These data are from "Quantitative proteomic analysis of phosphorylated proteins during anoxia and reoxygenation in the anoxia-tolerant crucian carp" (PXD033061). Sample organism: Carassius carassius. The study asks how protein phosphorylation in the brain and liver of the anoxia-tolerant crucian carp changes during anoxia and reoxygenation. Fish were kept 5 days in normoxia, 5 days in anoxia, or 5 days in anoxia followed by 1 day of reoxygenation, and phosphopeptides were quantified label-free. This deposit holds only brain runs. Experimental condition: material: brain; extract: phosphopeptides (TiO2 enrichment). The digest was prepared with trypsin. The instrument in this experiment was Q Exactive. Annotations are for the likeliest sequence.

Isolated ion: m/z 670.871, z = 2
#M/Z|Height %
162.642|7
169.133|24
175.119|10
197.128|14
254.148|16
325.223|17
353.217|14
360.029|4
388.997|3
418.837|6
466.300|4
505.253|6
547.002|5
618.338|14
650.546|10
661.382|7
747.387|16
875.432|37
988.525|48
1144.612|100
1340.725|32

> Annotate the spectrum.
169.133	a2
175.119	y1
197.128	b2
254.148	b3
325.223	a4
353.217	b4
466.300	b5
505.253	y4
618.338	y5
747.387	y6
875.432	y7
988.525	y8
1144.612	y10
1340.725	prec

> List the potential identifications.
PVGVLQELAMQR (prob. 99%)

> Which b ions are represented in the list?
b2, b3, b4 and b5.

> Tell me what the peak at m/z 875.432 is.
Assignment for m/z 875.432: y7, i.e. the last 7 residues (QELAMQR), charge 1+.

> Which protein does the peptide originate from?
Interferon-inducible double-stranded RNA-dependent protein kinase activator A homolog (LOC113108940, A0A6P6Q7P1, Carassius auratus), residues 105 to 116 (other genes whose proteins hold it: 1).

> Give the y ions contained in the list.
y1, y4, y5, y6, y7, y8 and y10.